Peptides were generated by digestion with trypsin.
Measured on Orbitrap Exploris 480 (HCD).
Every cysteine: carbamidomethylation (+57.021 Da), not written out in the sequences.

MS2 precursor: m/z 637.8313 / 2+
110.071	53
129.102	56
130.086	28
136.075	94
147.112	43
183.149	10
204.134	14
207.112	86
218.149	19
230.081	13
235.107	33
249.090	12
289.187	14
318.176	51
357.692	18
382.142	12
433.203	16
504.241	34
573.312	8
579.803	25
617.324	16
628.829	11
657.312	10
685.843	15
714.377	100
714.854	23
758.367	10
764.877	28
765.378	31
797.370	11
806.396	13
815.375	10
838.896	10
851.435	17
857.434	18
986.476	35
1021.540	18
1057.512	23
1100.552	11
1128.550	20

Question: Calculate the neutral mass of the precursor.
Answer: The neutral mass is 1273.648 Da, from (m/z − 1.00728) × 2.

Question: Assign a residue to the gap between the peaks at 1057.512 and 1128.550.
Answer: Gap of 71.038 observed, consistent with residue mass 71.037 for alanine (A).

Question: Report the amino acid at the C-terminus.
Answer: That is lysine (K).

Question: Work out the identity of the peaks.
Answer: [(129.102, "y1-H2O"), (130.086, "y1-NH3"), (147.112, "y1"), (218.149, "y2"), (289.187, "y3"), (573.312, "y10(2+)"), (628.829, "parent-H2O(2+)"), (657.312, "b5"), (758.367, "b6"), (857.434, "b7"), (986.476, "b8"), (1057.512, "b9"), (1100.552, "a10"), (1128.550, "b10")]

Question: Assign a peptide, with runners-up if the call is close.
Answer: ERLEETVEAAK
Estimated probability: 0.99

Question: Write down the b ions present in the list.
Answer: b5, b6, b7, b8, b9 and b10.

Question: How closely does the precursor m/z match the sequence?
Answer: The computed m/z is 637.8330; the error is therefore -2.6 ppm.

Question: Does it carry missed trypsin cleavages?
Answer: Yes: after R2 (1 in all).